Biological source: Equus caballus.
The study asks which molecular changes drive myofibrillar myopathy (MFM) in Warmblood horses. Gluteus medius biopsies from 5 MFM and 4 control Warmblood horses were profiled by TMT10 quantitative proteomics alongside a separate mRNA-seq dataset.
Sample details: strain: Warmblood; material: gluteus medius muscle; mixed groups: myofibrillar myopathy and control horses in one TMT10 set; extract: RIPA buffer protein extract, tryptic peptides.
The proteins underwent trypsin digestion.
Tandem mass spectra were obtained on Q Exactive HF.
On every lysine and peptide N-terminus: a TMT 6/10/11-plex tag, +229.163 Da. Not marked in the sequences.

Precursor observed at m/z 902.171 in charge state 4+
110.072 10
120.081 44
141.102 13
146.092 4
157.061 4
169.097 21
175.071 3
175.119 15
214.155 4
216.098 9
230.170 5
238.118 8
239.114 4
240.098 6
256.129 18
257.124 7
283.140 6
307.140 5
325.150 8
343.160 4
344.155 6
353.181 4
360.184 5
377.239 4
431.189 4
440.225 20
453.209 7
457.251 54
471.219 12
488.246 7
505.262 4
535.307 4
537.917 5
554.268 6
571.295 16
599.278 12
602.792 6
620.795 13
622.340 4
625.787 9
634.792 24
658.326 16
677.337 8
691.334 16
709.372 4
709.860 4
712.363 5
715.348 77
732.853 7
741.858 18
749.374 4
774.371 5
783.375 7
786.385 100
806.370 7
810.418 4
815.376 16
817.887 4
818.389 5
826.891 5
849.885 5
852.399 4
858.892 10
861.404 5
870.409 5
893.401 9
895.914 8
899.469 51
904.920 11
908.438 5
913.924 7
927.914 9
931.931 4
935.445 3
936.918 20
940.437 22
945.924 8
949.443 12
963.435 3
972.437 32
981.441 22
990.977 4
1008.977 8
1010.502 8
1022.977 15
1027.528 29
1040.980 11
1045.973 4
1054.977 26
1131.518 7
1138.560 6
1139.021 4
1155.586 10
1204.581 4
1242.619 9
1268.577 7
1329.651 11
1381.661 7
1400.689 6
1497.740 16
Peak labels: y1 at 175.119, y4 at 457.251, y5 at 571.295, y6 at 658.326, y7 at 715.348, y8 at 786.385, y9 at 899.469, y10 at 1027.528, y11 at 1155.586, y12 at 1242.619, y13 at 1329.651, y14 at 1400.689, y15 at 1497.740, y15^2 at 749.374, b1 at 377.239, b3 at 535.307, b4 at 622.340, b5 at 709.372, b6 at 810.418, b9 at 1131.518, b10 at 1268.577, b10^2 at 634.792, b11 at 1381.661, b11^2 at 691.334, b12^2 at 741.858, b13^2 at 815.376, b14^2 at 858.892, b16^2 at 945.924, b17^2 at 981.441, b18^2 at 1054.977, b20^2 at 1139.021, y4-NH3 at 440.225, y5-NH3 at 554.268, y10-NH3 at 1010.502, y10-H2O^2 at 505.262, y11-NH3 at 1138.560, b10-CH4SO at 1204.581, b10-H2O^2 at 625.787, b12-H2O^2 at 732.853, b13-H2O^2 at 806.370, b14-H2O^2 at 849.885, b15-H2O^2 at 893.401, b16-H2O^2 at 936.918, b17-H2O^2 at 972.437, b18-H2O^2 at 1045.973, internal PA-CO at 141.102, internal SS-H2O at 157.061, internal PA at 169.097, internal SS at 175.071, internal SQ at 216.098, internal PAS-H2O at 238.118, internal PAS at 256.129, internal QQ at 257.124, internal PGQ at 283.140, internal PASS at 343.160, internal SQQ at 344.155, internal SSQQ at 431.189, internal PASSQ at 471.219, internal PASSQQ at 599.278, immonium H at 110.072, immonium F at 120.081, intact tag at 230.170
Proposed peptide: FSASSTM(ox)SSHITM(ox)SSSAFPASSQQLAGSNPGQR
How sure: confident
Modified residues: oxidation on M7 and oxidation on M13
Matched intensity: 78%
Cleavages seen: 26 of 32
Protein: Myotilin (MYOT, A0A9L0SLA5)
Position in protein: 362-394
Taxon: Equus caballus